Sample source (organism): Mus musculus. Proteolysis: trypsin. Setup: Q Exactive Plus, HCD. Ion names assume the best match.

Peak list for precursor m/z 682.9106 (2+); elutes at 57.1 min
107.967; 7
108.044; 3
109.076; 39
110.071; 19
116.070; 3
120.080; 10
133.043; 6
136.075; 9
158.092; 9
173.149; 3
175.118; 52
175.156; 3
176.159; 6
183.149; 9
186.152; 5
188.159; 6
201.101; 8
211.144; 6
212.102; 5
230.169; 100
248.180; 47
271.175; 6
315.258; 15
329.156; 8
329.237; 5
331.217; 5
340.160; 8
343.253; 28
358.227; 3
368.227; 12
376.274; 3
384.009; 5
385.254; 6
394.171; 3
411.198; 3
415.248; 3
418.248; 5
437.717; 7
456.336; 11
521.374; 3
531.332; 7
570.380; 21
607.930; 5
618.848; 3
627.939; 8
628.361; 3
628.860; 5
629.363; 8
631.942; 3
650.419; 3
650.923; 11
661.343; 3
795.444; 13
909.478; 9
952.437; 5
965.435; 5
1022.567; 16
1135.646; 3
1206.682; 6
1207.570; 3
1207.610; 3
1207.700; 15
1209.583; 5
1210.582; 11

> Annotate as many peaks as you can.
y1-NH3: 158.092
y1: 175.118
tag ion: 230.169
y2-NH3: 271.175
a1: 315.258
internal PNQ: 340.160
b1: 343.253
y3-NH3: 368.227
y3: 385.254
internal PNQA: 411.198
b2: 456.336
b3: 570.380
y7: 795.444
y8: 909.478
y9: 1022.567

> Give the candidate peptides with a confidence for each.
[+229.1629]-ILNPNQAPLR
Certainty: 0.98

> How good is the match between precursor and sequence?
Theory gives m/z 682.9142; the error is then -5.3 ppm.

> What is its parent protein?
AP-1 complex subunit gamma-like 2 (Ap1g2, O88512), residues 753 to 762.

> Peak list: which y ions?
y1, y3, y7, y8 and y9.

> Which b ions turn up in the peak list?
b1, b2 and b3.